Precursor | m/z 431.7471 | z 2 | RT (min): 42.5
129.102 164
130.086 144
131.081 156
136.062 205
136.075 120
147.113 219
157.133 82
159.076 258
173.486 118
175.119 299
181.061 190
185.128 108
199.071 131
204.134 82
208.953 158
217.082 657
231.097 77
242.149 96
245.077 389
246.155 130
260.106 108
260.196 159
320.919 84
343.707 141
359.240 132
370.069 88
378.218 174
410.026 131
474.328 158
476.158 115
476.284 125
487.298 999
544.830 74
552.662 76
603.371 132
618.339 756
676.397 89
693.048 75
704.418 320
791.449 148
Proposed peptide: ASTETLLK
Reliability: 99%
Elemental formula: C37H67N9O14 | Theoretical neutral mass: 861.4807 Da | Intensity explained: 25% | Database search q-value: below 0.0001 | Observed mass: 861.480 Da
Assignments: 129.10 is y1-H2O; 130.09 is y1-NH3; 131.08 is a2; 147.11 is y1; 159.08 is b2; 260.20 is y2; 343.71 is y6-H2O^2; 474.33 is y4; 603.37 is y5; 704.42 is y6; 791.45 is y7

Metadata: The sample material stems from Chlamydomonas reinhardtii. Sample details: material: soluble secretome of mating gametes; extract: SDS-PAGE gel slice, tryptic digest. Digestion of the proteins employed trypsin. The spectra were recorded on Orbitrap Fusion.